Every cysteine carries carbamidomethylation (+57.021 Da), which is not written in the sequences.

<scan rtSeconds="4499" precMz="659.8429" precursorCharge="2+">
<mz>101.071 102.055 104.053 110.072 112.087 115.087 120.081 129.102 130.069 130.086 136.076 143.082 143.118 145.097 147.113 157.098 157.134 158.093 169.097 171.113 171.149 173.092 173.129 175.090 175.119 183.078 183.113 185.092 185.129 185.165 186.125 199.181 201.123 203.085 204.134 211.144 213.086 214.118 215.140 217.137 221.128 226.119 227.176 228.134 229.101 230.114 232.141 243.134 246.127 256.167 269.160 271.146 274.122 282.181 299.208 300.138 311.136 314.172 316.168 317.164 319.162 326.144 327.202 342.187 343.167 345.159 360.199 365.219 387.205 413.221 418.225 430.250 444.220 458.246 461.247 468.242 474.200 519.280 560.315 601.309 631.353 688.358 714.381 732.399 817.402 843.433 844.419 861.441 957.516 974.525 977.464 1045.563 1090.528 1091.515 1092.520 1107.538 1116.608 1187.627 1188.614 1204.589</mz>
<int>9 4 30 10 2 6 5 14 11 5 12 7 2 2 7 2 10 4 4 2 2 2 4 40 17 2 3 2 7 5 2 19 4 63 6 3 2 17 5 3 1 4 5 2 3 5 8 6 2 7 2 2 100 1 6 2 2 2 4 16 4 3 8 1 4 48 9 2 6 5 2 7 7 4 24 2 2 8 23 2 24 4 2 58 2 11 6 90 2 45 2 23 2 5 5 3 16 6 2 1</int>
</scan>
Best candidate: MAAAIETAVTQGR - very high
PTMs: none | Theoretical neutral mass: 1317.6711 Da
Identified fragments:
* 175.119 = y1
* 232.141 = y2
* 360.199 = y3
* 461.247 = y4
* 560.315 = y5
* 631.353 = y6
* 732.399 = y7
* 861.441 = y8
* 974.525 = y9
* 1045.563 = y10
* 1116.608 = y11
* 203.085 = b2
* 274.122 = b3
* 345.159 = b4
* 458.246 = b5
* 158.093 = y1-NH3
* 342.187 = y3-H2O
* 444.220 = y4-NH3
* 843.433 = y8-H2O
* 844.419 = y8-NH3
* 175.090 = a2
* 246.127 = a3
* 317.164 = a4
* 430.250 = a5
* 115.087 = int AA-CO
* 143.082 = int AA
* 143.118 = int AV-CO
* 145.097 = int TA-CO
* 157.134 = int AI-CO
* 171.113 = int AV
* 173.092 = int TA
* 173.129 = int VT-CO
* 183.113 = int VT-H2O
* 185.129 = int AI
* 201.123 = int VT
* 214.118 = int AAA
* 215.140 = int IE-CO
* 230.114 = int TQ
* 243.134 = int IE
* 256.167 = int AAI
* 314.172 = int AIE
* 327.202 = int AAAI
* 101.071 = Imm-Q
* 102.055 = Imm-E
* 104.053 = Imm-M
* 112.087 = Imm-R-NH3

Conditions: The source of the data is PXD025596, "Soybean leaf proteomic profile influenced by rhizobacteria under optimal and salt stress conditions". The sample comes from Glycine max. Soybean seeds were inoculated with the rhizobacteria Rhizobium sp. SL42, Hydrogenophaga sp. SL48, or both, with or without Bradyrhizobium japonicum, and grown under optimal or 150 mM NaCl conditions. Leaf proteomes were compared between inoculated and control plants to study growth promotion and salt stress responses. Recorded for this sample: material: leaf; setting: growth chamber, vermiculite; time: 28 days after planting. Protein digestion was performed with trypsin. The mass spectrometer used for acquisition was Q Exactive HF.